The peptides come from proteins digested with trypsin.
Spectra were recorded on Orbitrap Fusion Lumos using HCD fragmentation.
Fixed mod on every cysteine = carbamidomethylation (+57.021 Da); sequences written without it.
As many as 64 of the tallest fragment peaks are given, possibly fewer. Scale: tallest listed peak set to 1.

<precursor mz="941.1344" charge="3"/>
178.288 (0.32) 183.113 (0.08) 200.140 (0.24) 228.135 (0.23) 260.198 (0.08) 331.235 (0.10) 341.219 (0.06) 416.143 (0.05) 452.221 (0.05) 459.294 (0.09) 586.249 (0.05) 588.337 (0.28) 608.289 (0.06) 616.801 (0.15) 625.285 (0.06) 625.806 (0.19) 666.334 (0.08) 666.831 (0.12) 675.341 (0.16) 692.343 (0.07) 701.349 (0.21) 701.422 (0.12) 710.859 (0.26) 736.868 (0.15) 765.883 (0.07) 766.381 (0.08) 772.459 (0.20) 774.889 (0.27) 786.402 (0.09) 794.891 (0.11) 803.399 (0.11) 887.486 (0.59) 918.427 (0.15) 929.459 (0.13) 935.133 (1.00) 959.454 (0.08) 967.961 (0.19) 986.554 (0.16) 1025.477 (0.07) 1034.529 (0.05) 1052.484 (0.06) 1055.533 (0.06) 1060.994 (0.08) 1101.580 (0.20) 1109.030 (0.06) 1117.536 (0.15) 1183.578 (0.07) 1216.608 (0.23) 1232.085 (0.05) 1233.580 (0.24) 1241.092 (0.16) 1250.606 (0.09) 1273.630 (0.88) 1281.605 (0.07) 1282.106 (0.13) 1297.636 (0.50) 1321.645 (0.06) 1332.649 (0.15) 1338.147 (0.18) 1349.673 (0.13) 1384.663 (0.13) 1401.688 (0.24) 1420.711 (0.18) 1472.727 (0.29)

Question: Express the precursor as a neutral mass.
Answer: 2820.381 Da [(m/z − 1.00728) × 3].

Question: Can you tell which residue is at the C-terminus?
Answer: Lysine, i.e. K.

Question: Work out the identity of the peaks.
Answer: 260.20 is y_2; 331.24 is y_3; 459.29 is y_4; 588.34 is y_5; 701.42 is y_6; 772.46 is y_7; 887.49 is y_8; 986.55 is y_9; 1101.58 is y_10; 1216.61 is y_11; 1273.63 is y_12; 1401.69 is y_13; 701.35 is y_13++; 1472.73 is y_14; 736.87 is y_14++; 786.40 is y_15++; 1183.58 is y_23++; 1241.09 is y_24++; 1297.64 is y_25++; 228.14 is b_2; 341.22 is b_3; 1034.53 is b_10; 1250.61 is b_12; 625.81 is b_12++; 1349.67 is b_13; 675.34 is b_13++; 1420.71 is b_14; 710.86 is b_14++; 774.89 is b_15++; 803.40 is b_16++; 918.43 is b_18++; 967.96 is b_19++; 1025.48 is b_20++; 1060.99 is b_21++; 1117.54 is b_22++; 1281.61 is b_25++; 1338.15 is b_26++; 1384.66 is y_13-NH3; 692.34 is y_13-H2O++; 1232.09 is y_24-H2O++; 625.29 is b_6-NH3; 766.38 is b_8-H2O; 452.22 is b_9-H2O++; 1233.58 is b_12-NH3; 616.80 is b_12-H2O++; 1332.65 is b_13-NH3; 666.33 is b_13-H2O++; 666.83 is b_13-NH3++; 765.88 is b_15-H2O++; 794.89 is b_16-NH3++; 959.45 is b_19-NH3++; 1052.48 is b_21-NH3++; 1109.03 is b_22-NH3++; 200.14 is a_2; 935.13 is precursor-H2O+++; 416.14 is QGDD internal; 1282.11 is b_25++ 13C

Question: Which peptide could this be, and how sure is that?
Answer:
  QVIDDAAAHLSEVAQGDDVDAIEQAIK: confident, 99%

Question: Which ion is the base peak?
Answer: The identity of the m/z 935.133 peak is precursor-H2O+++: the whole peptide after loss of water.

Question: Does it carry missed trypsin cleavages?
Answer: No, none.